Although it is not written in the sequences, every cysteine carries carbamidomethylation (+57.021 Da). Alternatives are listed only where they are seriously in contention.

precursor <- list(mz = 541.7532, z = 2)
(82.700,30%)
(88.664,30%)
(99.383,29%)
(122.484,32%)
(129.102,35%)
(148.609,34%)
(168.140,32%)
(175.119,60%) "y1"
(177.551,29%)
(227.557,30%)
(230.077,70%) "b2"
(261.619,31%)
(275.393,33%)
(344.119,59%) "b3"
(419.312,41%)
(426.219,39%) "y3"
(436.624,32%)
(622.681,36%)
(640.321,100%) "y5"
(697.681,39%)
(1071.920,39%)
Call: DNNVVDNHR
Confidence in the match: high, 99%
PTMs: none | Molecular formula: C42H67N17O17 | Theoretical neutral mass: 1081.4901 Da | Precursor mass error: +1.6 ppm | Explained intensity: 38% | Backbone bonds with an ion: 5 of 8 | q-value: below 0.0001

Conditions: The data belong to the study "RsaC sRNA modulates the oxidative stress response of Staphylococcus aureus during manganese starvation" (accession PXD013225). Source organism: Staphylococcus aureus. Sample conditions: material: cytoplasmic proteins; method: label-free nanoLC-MS/MS. The protease used was trypsin.